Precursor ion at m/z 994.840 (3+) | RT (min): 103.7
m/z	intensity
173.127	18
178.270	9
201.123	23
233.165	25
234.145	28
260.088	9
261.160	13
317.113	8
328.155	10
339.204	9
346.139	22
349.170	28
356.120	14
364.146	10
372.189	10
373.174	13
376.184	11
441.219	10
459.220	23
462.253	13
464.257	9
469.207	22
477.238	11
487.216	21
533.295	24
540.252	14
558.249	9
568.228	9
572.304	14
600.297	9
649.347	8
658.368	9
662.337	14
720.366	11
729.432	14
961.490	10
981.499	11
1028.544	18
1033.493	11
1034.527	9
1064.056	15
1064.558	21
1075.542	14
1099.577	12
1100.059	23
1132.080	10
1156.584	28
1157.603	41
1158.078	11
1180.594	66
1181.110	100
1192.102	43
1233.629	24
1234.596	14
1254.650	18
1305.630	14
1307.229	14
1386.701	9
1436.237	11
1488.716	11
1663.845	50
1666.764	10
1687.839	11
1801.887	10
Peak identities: 1663.845 [y15]; 1192.102 [y23 2+]; 234.145 [y2]; 349.170 [y3]; 1156.584 [y22 2+]; 533.295 [y5]; 1233.629 [y11]; 201.123 [b2]; 459.220 [a6]; 469.207 [b6-H2O]; 1064.558 [y20 2+ isotope]; 487.216 [b6]; 1028.544 [y19 2+]; 173.127 [a2]; 1064.056 [y20 2+]; 572.304 [a7]; 662.337 [y6]; 462.253 [y4]; 373.174 [b4]; 1099.577 [y21 2+]; 1033.493 [y9]; 600.297 [b7]; 260.088 [internal SGD]
Likeliest peptide: ISGDGGLANAAAIAHPSFVSIEEIEAIDSK
Estimated confidence: confident, 99%
Lower-ranked matches: n/a
Modified residues: none | Formula: C130H208N34O46 | Explained intensity: 42% | Bond coverage: 16 of 29 | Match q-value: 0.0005 | Order not fixed by the main ion series: I1-S2, G3-D4, A12-H15, P16-V19, S20-I21, E22-I24, S29-K30

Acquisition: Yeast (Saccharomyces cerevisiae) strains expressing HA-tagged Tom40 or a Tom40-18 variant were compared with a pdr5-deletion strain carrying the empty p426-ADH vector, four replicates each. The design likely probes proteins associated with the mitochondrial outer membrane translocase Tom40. The protease used was trypsin. How were the ions fragmented? By HCD.